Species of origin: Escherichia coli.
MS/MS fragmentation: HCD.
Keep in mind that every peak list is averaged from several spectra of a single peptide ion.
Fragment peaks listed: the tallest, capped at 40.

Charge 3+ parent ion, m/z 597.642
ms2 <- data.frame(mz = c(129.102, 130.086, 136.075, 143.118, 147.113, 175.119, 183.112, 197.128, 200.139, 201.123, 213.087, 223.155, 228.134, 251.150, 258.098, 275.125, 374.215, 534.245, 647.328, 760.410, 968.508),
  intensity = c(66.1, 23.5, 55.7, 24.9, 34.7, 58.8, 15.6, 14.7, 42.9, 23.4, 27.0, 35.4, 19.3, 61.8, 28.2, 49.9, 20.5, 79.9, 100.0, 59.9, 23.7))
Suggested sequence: HHKPAPDTFLLC(cam)AQR
Probability: 90%
Runners-up: none
Mods: carbamidomethylation on C12
Chemical formula: C79H123N25O21S
Species: Escherichia coli
Order not shown by the fragments: K3-F9, A13-Q14
Peak labels:
m/z 175.119: y1
m/z 374.215: y3
m/z 534.245: y4
m/z 647.328: y5
m/z 760.410: y6
m/z 275.125: b2
m/z 213.087: int. PD